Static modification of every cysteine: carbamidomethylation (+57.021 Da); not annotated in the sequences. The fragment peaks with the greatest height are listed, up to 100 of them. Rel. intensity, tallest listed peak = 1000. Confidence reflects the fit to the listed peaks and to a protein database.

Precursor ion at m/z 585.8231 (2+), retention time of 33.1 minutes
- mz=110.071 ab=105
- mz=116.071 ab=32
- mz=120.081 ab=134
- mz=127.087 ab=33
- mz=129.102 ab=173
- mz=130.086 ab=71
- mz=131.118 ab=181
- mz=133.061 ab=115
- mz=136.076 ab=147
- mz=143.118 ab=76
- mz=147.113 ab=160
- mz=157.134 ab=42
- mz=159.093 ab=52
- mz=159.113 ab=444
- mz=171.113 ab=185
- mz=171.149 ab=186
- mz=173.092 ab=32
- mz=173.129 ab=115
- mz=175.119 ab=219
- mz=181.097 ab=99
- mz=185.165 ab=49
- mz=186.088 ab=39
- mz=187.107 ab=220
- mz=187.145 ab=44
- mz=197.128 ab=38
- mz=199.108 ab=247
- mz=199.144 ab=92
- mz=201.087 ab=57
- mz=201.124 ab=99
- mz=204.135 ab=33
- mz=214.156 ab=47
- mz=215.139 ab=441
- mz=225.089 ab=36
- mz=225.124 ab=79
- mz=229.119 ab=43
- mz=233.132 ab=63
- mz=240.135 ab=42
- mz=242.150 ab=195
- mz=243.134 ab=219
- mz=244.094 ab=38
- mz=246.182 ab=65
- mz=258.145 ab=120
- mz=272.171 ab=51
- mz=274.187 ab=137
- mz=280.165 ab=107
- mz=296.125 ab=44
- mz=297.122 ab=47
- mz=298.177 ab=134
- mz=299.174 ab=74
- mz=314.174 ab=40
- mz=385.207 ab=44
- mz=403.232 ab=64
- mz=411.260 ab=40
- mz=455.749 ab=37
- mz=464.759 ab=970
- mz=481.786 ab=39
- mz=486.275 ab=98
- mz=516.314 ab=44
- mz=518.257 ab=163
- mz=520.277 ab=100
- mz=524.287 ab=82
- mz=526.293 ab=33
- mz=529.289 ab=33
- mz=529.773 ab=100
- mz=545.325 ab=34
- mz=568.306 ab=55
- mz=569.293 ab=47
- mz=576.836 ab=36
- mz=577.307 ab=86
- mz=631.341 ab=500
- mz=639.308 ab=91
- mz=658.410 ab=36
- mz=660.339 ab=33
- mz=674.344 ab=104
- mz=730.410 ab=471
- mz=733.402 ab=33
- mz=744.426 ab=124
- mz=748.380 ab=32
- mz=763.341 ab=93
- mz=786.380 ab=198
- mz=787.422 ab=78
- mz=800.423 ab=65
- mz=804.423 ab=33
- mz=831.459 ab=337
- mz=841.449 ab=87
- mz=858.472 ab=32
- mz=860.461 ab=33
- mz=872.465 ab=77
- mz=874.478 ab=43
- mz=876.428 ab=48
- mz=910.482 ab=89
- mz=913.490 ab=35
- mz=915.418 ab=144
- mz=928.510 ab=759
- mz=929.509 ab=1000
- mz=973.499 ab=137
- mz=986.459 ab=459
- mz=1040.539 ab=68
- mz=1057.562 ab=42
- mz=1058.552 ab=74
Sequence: LQGQLDELVR, good
Formula: C50H87N15O17; Theoretical neutral mass: 1169.6404 Da; Precursor mass error: -7.5 ppm; Intensity explained: 20%; Backbone bonds with an ion: 8 of 9; Order not shown by the fragments: E7-L8
Marked peaks: {"175.119": "y1", "274.187": "y2", "516.314": "y4", "631.341": "y5", "744.426": "y6", "929.509": "y8", "1057.562": "y9", "529.289": "y9++", "242.150": "b2", "299.174": "b3", "1040.539": "y9-NH3", "520.277": "y9-H2O++", "225.124": "b2-NH3", "214.156": "a2"}

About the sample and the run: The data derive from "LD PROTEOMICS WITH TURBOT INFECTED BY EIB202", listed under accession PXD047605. Sample organism: Scophthalmus maximus. Recorded for this sample: material: liver lipid droplets; time: 48 hours post-injection; treatment: PBS injection (control). enzyme=trypsin. Data were collected with HCD fragmentation on Q Exactive HF.